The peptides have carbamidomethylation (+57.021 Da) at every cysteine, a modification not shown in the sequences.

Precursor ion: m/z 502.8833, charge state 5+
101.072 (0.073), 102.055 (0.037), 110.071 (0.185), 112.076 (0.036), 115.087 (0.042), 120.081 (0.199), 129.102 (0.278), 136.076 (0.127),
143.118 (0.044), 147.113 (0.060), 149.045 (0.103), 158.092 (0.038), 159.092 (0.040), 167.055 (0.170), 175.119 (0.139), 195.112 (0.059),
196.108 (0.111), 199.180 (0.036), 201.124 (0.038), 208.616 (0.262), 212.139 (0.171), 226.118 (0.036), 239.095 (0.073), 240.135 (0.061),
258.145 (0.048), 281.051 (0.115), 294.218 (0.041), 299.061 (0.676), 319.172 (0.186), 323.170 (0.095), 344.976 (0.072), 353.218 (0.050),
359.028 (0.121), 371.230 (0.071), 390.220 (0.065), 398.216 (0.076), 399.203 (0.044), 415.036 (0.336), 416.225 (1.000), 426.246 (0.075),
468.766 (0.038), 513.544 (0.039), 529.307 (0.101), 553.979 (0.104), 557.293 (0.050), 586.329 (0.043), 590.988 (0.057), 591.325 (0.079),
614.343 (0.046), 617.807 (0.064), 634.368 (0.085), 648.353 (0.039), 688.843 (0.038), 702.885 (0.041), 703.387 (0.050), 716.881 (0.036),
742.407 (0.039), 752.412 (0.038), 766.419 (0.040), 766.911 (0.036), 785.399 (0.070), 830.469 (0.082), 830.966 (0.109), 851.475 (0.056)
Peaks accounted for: {"y(1)": 175.12, "y(3)": 319.17, "y(4)": 416.23, "y(4)²⁺": 208.62, "y(5)": 529.31, "y(8)": 851.48, "y(16)³⁺": 614.34, "b(2)": 258.15, "b(3)": 371.23, "b(5)": 557.29, "b(7)": 785.40, "b(11)²⁺": 648.35, "b(12)²⁺": 716.88, "b(13)²⁺": 766.42, "b(14)²⁺": 830.47, "b(14)³⁺": 553.98, "b(15)³⁺": 586.33, "y(1)-NH3": 158.09, "y(4)-H2O": 398.22, "b(2)-H2O": 240.14, "b(3)-H2O": 353.22, "a(1)": 102.06, "internal-PP": 195.11, "internal-PQ": 226.12, "internal-PPQ": 323.17, "immonium Q": 101.07, "immonium H": 110.07, "immonium F": 120.08, "b(14)²⁺ iso1": 830.97}
Best candidate: [Formyl]-TKIEGLDIHFIHVKPPQLPSGR
Certainty: 85%
PTMs: formylation on the N-terminus
Molecular formula: C115H184N32O31
Precursor error: -0.2 ppm
Matched intensity: 49%
Backbone bonds with an ion: 14 of 21
Neutral mass: 2509.380 Da
Order not shown by the fragments: T1-K2, E4-G5, I8-I11, P16-Q17, S20-G21

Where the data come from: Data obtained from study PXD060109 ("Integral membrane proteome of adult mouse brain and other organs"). Sample organism: Mus musculus. Conditions of this sample: genotype: wild type; material: lung; extract: integral membrane fraction (carbonate-extracted); time: adult. The peptides result from digestion with trypsin.